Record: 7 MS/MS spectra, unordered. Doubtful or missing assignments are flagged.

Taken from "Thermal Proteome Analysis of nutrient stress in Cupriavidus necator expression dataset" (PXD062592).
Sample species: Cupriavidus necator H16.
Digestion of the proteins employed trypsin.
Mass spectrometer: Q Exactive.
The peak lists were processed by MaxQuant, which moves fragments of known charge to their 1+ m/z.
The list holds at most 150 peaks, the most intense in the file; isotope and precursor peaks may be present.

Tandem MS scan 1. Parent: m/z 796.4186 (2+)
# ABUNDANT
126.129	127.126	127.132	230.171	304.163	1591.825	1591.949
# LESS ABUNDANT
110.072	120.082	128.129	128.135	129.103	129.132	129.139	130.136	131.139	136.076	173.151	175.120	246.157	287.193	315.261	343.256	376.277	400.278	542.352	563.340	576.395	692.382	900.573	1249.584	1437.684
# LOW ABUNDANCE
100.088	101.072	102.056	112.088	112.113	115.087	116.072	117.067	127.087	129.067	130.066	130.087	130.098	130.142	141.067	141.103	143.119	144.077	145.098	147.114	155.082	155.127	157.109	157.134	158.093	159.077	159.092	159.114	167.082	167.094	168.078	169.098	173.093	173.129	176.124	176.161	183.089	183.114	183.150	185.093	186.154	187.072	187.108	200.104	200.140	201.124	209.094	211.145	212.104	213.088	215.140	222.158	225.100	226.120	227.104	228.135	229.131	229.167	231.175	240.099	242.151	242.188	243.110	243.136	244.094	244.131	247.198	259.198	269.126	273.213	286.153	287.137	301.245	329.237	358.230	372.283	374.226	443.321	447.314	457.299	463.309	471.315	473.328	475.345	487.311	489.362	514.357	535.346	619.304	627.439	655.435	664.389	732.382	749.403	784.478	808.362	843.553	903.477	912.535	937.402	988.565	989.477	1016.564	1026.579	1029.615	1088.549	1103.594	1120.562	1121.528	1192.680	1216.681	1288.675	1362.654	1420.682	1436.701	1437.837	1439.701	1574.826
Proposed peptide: (+229.16)-LGAAIEQNFDER
ID confidence: 99%
Lower-ranked matches: none
Interpreted peaks: 175.120 y1, 304.163 y2, 808.362 y6, 937.402 y7, 1121.528 y9, 1249.584 y11, 343.256 b1, 400.278 b2, 471.315 b3, 542.352 b4, 655.435 b5, 784.478 b6, 912.535 b7, 1026.579 b8, 1288.675 b10, 157.109 y1-H2O, 158.093 y1-NH3, 286.153 y2-H2O, 287.137 y2-NH3, 315.261 a1, 372.283 a2, 443.321 a3, 514.357 a4, 627.439 a5, 1591.825 parent, 200.104 int. GAA, 101.072 immonium Q, 102.056 immonium E, 112.088 immonium R-NH3, 120.082 immonium F, 230.171 whole tag, 126.129 reporter ion, 127.126 reporter ion, 127.132 reporter ion, 128.129 reporter ion, 128.135 reporter ion, 129.132 reporter ion, 129.139 reporter ion, 130.136 reporter ion, 130.142 reporter ion, 131.139 reporter ion, 176.124 y1 isotope, 231.175 whole tag isotope

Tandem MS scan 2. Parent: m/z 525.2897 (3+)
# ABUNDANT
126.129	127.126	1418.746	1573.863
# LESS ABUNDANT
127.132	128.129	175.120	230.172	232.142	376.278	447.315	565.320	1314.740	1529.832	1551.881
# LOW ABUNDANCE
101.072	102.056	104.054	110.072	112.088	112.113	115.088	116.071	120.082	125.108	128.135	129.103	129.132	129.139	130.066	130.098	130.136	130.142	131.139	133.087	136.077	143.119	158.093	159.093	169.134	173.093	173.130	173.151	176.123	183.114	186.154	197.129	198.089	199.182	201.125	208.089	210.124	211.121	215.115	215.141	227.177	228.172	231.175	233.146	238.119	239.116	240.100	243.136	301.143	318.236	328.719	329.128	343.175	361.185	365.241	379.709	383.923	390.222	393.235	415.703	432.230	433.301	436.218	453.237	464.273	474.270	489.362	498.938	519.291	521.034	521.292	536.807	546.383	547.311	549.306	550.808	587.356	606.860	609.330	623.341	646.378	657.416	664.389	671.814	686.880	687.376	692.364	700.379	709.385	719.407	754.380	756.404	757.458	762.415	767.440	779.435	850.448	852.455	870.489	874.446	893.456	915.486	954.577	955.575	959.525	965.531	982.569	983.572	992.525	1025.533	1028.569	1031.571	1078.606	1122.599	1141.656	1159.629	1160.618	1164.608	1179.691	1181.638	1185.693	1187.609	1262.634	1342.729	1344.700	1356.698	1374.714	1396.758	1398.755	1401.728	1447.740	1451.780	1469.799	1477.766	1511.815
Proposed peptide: (+229.16)-YATVMGLLLEGR plus a sodium ion in place of a proton (+21.982 Da), site not determined
ID confidence: 90%
Lower-ranked matches: none
Interpreted peaks: 175.120 y1, 232.142 y2, 609.330 y5, 779.435 y7, 390.222 y7²⁺, 1181.638 y11, 393.235 b1, 464.273 b2, 565.320 b3, 664.389 b4, 852.455 b6, 965.531 b7, 1342.729 b10, 158.093 y1-NH3, 215.115 y2-NH3, 762.415 y7-NH3, 893.456 y8-NH3, 992.525 y9-NH3, 1164.608 y11-NH3, 547.311 b3-H2O, 646.378 b4-H2O, 365.241 a1, 1314.740 a10, 519.291 parent-H2O³⁺, 1573.863 parent, 104.054 immonium M, 112.088 immonium R-NH3, 136.077 immonium Y, 230.172 whole tag, 126.129 reporter ion, 127.126 reporter ion, 127.132 reporter ion, 128.129 reporter ion, 128.135 reporter ion, 129.132 reporter ion, 129.139 reporter ion, 130.136 reporter ion, 130.142 reporter ion, 131.139 reporter ion, 176.123 y1 isotope, 231.175 whole tag isotope, 233.146 y2 isotope

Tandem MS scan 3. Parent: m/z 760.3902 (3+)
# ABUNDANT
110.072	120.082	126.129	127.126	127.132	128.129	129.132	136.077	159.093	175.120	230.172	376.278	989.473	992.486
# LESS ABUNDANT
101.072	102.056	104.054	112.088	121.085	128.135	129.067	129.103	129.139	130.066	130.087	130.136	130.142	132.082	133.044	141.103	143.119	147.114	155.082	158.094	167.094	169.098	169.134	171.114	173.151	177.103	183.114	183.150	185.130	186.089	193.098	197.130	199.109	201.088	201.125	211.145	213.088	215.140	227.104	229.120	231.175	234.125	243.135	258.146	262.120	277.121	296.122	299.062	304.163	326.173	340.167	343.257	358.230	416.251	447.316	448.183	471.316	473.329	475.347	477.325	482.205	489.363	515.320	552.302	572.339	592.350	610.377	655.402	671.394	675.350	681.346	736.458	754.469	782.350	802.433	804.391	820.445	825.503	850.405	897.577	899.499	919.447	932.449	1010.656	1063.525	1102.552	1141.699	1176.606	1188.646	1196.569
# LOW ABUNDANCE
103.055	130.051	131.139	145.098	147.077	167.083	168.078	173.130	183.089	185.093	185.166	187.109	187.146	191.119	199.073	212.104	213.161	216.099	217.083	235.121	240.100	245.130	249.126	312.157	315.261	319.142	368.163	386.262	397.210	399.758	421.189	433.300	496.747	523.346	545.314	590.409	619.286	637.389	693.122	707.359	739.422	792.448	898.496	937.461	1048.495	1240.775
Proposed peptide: (+229.16)-WVC(+57.02)EQGILAPLYWEER via the M+1 peak
ID confidence: 99%
Lower-ranked matches: none
Interpreted peaks: 175.120 y1, 304.163 y2, 619.286 y4, 782.350 y5, 992.486 y7, 496.747 y7²⁺, 1063.525 y8, 1176.606 y9, 416.251 b1, 515.320 b2, 675.350 b3, 804.391 b4, 932.449 b5, 989.473 b6, 1102.552 b7, 158.094 y1-NH3, 101.072 immonium Q, 102.056 immonium E, 112.088 immonium R-NH3, 133.044 immonium C(cam), 136.077 immonium Y, 159.093 immonium W, 230.172 whole tag, 126.129 reporter ion, 127.126 reporter ion, 127.132 reporter ion, 128.129 reporter ion, 128.135 reporter ion, 129.132 reporter ion, 129.139 reporter ion, 130.136 reporter ion, 130.142 reporter ion, 131.139 reporter ion, 231.175 whole tag isotope

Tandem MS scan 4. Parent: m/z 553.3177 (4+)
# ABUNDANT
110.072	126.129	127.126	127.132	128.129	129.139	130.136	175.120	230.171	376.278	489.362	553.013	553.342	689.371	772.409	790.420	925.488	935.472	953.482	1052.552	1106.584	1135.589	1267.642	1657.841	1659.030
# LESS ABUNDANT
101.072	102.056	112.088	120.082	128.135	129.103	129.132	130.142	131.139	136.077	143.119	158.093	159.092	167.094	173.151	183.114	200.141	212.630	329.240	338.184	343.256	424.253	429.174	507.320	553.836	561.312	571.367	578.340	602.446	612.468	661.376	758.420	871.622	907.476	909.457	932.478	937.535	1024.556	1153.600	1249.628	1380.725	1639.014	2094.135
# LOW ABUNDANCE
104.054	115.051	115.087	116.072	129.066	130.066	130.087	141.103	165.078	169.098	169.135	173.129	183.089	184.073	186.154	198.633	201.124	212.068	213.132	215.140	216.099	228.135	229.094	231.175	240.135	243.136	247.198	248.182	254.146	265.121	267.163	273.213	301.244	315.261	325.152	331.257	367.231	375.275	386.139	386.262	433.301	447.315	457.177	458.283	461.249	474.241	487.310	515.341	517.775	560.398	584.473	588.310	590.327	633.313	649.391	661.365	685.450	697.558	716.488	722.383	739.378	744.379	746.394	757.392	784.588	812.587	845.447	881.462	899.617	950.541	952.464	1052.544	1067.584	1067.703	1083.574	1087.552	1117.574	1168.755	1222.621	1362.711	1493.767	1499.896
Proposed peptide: (+229.16)-H(+57.02)HQTYVTNLNNLIK(+229.16)
ID confidence: 60%
Lower-ranked matches: (+229.16)-HH(+57.02)QTYVTNLNNLIK(+229.16) [15%]
Interpreted peaks (top candidate): 376.278 y1, 489.362 y2, 602.446 y3, 716.488 y4, 424.253 b1, 212.630 b1²⁺, 561.312 b2, 689.371 b3, 790.420 b4, 953.482 b5, 1052.544 b6, 1153.600 b7, 1267.642 b8, 1380.725 b9, 772.409 b4-H2O, 935.472 b5-H2O, 517.775 b6-H2O²⁺, 1135.589 b7-H2O, 1249.628 b8-H2O, 1362.711 b9-H2O, 739.378 b10-NH3²⁺, 661.376 a3, 925.488 a5, 1024.556 a6, 173.129 int. VT-CO, 183.114 int. VT-H2O, 200.141 int. NL-CO, 201.124 int. VT, 216.099 int. TN, 228.135 int. NL, 229.094 int. NN, 265.121 int. TY, 101.072 immonium Q, 110.072 immonium H, 136.077 immonium Y, 230.171 whole tag, 126.129 reporter ion, 127.126 reporter ion, 127.132 reporter ion, 128.129 reporter ion, 128.135 reporter ion, 129.132 reporter ion, 129.139 reporter ion, 130.136 reporter ion, 130.142 reporter ion, 131.139 reporter ion, 213.132 b1²⁺ isotope, 231.175 whole tag isotope

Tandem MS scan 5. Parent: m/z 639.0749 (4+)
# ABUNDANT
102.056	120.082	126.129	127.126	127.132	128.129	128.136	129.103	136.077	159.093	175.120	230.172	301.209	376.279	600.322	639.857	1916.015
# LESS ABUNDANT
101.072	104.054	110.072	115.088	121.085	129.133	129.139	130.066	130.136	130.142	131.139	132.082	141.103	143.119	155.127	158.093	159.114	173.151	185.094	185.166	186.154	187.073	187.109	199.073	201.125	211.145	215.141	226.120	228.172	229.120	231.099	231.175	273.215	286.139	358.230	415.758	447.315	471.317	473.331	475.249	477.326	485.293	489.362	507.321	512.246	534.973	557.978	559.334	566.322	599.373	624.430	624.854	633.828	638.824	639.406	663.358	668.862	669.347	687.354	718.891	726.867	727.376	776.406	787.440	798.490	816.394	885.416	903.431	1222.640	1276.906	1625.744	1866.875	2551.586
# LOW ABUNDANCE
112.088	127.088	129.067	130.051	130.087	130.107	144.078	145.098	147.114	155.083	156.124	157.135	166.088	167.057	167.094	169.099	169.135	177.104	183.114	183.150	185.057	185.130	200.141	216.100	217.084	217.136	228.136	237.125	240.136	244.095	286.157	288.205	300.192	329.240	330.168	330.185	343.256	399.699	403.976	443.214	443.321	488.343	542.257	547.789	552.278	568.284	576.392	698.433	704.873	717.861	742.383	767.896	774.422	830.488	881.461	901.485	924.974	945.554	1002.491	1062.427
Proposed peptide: (+229.16)-APSDSESVVWLADLEK(+229.16)VPD plus a calcium ion in place of two protons (+37.947 Da), site not determined
ID confidence: 90%
Lower-ranked matches: none
Interpreted peaks: 231.099 y2, 330.168 y3, 633.828 y9²⁺, 726.867 y10²⁺, 776.406 y11²⁺, 301.209 b1, 485.293 b3, 600.322 b4, 687.354 b5, 816.394 b6, 903.431 b7, 1002.491 b8, 1866.875 b15, 568.284 y8-H2O²⁺, 717.861 y10-H2O²⁺, 767.896 y11-NH3²⁺, 924.974 y14-H2O²⁺, 669.347 b5-H2O, 885.416 b7-H2O, 273.215 a1, 102.056 immonium E, 159.093 immonium W, 230.172 whole tag, 126.129 reporter ion, 127.126 reporter ion, 127.132 reporter ion, 128.129 reporter ion, 128.136 reporter ion, 129.133 reporter ion, 129.139 reporter ion, 130.136 reporter ion, 130.142 reporter ion, 131.139 reporter ion, 231.175 whole tag isotope

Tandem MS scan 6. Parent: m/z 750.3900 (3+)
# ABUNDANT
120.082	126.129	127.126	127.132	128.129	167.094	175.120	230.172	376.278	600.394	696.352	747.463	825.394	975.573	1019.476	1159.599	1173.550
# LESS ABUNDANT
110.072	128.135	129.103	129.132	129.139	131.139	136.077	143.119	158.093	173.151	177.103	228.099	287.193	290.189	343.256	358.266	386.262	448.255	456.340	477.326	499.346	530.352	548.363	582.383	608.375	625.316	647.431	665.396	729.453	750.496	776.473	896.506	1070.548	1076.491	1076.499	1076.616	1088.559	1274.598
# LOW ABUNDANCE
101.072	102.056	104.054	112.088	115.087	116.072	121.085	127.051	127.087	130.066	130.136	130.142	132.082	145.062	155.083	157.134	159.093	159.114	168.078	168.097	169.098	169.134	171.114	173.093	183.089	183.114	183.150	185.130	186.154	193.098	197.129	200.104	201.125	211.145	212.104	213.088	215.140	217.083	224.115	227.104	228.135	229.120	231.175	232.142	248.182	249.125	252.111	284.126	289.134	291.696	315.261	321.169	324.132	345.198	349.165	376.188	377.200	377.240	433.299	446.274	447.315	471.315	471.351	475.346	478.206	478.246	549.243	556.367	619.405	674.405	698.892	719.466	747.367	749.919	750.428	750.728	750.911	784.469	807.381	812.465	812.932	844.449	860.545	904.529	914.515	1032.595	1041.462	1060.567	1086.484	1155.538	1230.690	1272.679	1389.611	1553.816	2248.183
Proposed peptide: (+229.16)-GVITFLDTPGH(+57.02)EAFTAMR
ID confidence: 75%
Lower-ranked matches: none
Interpreted peaks: 175.120 y1, 377.200 y3, 478.246 y4, 625.316 y5, 696.352 y6, 825.394 y7, 1019.476 y8, 1076.491 y9, 1173.550 y10, 1274.598 y11, 1389.611 y12, 287.193 b1, 386.262 b2, 499.346 b3, 600.394 b4, 747.463 b5, 860.545 b6, 975.573 b7, 1076.616 b8, 1230.690 b10, 1553.816 b12, 812.932 b13²⁺, 158.093 y1-NH3, 289.134 y2-NH3, 807.381 y7-H2O, 1155.538 y10-H2O, 582.383 b4-H2O, 729.453 b5-H2O, 358.266 a2, 471.351 a3, 719.466 a5, 127.087 int. PG-CO, 155.083 int. PG, 173.093 int. TA, 197.129 int. IT-H2O, 201.125 int. LD-CO, 215.140 int. IT, 217.083 int. DT, 224.115 int. GH(+57.02)-CO, 229.120 int. LD, 249.125 int. TF, 252.111 int. GH(+57.02), 324.132 int. H(+57.02)E, 349.165 int. PGH(+57.02), 376.188 int. FLD, 478.206 int. PGH(+57.02)E, 549.243 int. PGH(+57.02)EA, 102.056 immonium E, 104.054 immonium M, 110.072 immonium H, 112.088 immonium R-NH3, 120.082 immonium F, 230.172 whole tag, 126.129 reporter ion, 127.126 reporter ion, 127.132 reporter ion, 128.129 reporter ion, 128.135 reporter ion, 129.132 reporter ion, 129.139 reporter ion, 130.136 reporter ion, 130.142 reporter ion, 131.139 reporter ion, 121.085 immonium F isotope, 231.175 whole tag isotope

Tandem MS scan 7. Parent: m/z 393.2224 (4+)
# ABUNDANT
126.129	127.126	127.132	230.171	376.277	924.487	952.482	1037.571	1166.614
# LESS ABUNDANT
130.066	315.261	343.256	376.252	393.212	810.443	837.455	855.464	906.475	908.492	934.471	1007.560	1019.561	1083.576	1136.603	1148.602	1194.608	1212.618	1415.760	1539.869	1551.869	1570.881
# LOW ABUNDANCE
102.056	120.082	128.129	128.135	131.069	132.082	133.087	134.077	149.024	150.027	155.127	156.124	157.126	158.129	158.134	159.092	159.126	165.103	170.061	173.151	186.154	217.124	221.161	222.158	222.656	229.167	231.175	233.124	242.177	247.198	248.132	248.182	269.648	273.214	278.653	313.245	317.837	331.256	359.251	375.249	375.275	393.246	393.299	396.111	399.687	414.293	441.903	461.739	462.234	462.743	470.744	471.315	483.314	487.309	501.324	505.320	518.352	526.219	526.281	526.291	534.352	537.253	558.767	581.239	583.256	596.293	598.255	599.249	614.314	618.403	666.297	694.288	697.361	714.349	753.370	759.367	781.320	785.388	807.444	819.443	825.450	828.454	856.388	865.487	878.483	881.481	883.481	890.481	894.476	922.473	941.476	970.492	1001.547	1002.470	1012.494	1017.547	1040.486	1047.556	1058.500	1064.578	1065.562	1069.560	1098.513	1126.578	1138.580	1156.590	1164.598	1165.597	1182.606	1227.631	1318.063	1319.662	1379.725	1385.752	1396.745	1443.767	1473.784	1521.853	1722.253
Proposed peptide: unknown